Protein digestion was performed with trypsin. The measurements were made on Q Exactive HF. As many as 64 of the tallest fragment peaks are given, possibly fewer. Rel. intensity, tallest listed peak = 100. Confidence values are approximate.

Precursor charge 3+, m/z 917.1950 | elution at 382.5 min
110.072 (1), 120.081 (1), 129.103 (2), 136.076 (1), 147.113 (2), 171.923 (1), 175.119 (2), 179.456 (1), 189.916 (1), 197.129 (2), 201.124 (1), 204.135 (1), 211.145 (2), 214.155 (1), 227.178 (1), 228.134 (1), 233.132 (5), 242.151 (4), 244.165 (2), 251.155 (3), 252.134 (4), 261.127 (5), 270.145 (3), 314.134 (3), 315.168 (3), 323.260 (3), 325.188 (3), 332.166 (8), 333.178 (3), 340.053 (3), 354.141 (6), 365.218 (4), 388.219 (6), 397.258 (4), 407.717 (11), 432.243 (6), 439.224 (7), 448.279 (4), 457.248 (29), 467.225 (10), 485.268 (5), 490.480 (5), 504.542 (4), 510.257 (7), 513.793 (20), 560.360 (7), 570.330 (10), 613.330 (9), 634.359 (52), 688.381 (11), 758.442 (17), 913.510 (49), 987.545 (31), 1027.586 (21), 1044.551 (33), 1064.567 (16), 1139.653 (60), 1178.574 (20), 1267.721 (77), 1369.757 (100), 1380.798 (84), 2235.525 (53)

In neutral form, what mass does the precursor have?
From (m/z − 1.00728) × 3 we get 2748.563 Da.

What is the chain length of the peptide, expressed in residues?
27 residues long.

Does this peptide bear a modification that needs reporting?
No.

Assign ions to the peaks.
imm(H) 110.072, y1-H2O 129.103, y1 147.113, y2 204.135, internal LP 211.145, internal LQ-CO 214.155, internal AGV 228.134, internal LQ 242.151, internal PAT-H2O 252.134, internal PAT 270.145, y3-H2O 315.168, y3 333.178, b3 354.141, b7++ 407.717, y4 432.243, b8++ 457.248, b4 467.225, y11-H2O++ 485.268, b9++ 513.793, b10++ 570.330, b11++ 634.359, y8 758.442, y11 987.545, b10 1139.653, b11 1267.721, y15 1369.757, b12 1380.798

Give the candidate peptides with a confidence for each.
DTHLPLHVLLQLPATLASAGVAVVEGK
Assignment confidence: confident, 99%

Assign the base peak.
m/z 1369.757, ion y15, the last 15 residues (PATLASAGVAVVEGK), charge 1+.

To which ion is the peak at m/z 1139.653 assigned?
mz=1139.653; ion=b10; description=the first 10 residues (DTHLPLHVLL), charge 1+

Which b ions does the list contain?
b3, b4, b7, b8, b9, b10, b11 and b12.